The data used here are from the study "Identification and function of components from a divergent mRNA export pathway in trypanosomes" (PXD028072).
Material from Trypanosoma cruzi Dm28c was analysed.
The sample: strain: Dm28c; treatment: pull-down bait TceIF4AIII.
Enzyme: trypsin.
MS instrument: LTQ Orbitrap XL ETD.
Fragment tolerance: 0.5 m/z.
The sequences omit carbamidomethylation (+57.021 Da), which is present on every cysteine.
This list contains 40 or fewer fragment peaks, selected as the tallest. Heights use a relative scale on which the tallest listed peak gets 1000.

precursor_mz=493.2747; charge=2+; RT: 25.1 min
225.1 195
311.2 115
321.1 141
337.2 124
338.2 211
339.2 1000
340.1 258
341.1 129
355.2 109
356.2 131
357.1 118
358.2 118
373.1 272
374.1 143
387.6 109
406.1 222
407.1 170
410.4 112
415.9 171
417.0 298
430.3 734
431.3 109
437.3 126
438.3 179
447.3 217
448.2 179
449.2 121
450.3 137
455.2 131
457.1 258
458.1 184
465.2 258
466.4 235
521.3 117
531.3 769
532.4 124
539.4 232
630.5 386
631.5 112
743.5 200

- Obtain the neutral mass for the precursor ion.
  Take the m/z, subtract 1.00728, multiply what remains by 2, and you get 984.535 Da.

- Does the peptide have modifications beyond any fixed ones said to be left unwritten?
  None to report.

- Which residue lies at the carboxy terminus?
  Arginine [R].

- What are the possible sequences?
  QNLVTPASR, probability 99%

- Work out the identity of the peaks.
  m/z 225.1: b2-H2O
m/z 338.2: b3-H2O
m/z 339.2: b3-NH3
m/z 356.2: b3
m/z 430.3: y4
m/z 431.3: y4 M+1
m/z 437.3: b4-H2O
m/z 438.3: b4-NH3
m/z 531.3: y5
m/z 532.4: y5 M+1
m/z 630.5: y6
m/z 631.5: y6 M+1
m/z 743.5: y7